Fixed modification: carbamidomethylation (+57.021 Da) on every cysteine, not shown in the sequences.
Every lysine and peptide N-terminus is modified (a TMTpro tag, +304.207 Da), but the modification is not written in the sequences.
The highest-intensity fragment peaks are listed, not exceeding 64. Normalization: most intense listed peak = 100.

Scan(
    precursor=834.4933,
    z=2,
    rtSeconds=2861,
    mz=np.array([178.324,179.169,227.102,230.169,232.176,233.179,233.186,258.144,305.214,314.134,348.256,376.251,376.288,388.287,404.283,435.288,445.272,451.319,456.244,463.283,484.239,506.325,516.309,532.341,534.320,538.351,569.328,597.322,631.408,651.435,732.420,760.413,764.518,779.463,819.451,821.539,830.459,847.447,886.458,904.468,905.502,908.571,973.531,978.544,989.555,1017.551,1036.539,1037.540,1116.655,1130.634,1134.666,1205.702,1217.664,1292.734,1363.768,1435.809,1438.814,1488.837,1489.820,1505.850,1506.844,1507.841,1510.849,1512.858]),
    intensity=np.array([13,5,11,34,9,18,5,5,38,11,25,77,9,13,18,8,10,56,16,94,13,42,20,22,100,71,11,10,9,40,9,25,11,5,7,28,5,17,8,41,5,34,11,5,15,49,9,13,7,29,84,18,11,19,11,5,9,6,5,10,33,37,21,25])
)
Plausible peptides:
#1 ASAPESGLLSK (prob. 0.99)
Theoretical neutral mass: 1666.9751 Da
Error: -1.8 ppm
Matched intensity: 72%
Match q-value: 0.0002
Source protein: Isochorismatase domain-containing protein 1 (ISOC1, Q96CN7)
Organism: Homo sapiens
Neutral mass: 1666.972 Da
Explained peaks: 227.102 (int PE) | 258.144 (int SGL) | 305.214 (whole tag) | 314.134 (int PES) | 348.256 (a1) | 376.251 (b1) | 435.288 (a2) | 445.272 (b2-H2O) | 451.319 (y1) | 463.283 (b2) | 484.239 (int PESGL) | 506.325 (a3) | 516.309 (b3-H2O) | 534.320 (b3) | 538.351 (y2) | 597.322 (int PESGLL) | 651.435 (y3) | 732.420 (a5) | 760.413 (b5) | 764.518 (y4) | 819.451 (a6) | 821.539 (y5) | 847.447 (b6) | 886.458 (b7-H2O) | 904.468 (b7) | 908.571 (y6) | 989.555 (a8) | 1017.551 (b8) | 1116.655 (y8-H2O) | 1130.634 (b9) | 1134.666 (y8) | 1205.702 (y9) | 1217.664 (b10) | 1292.734 (y10)

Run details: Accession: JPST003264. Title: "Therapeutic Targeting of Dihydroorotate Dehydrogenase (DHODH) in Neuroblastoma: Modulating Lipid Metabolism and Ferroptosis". Sample source (organism): Homo sapiens. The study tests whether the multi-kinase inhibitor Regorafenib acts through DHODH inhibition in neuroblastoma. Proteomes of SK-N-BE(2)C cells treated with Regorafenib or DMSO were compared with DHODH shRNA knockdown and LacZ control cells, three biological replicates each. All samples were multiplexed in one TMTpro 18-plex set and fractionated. Sample details: strain: SK-N-BE(2)C; material: cells; medium: DMEM with 10% fetal bovine serum; mixed conditions: Regorafenib vs DMSO vehicle, DHODH shRNA knockdown vs LacZ control; fraction: fraction 7. Enzymatic digestion was performed using trypsin. Run on Orbitrap Fusion Lumos, fragmented with HCD.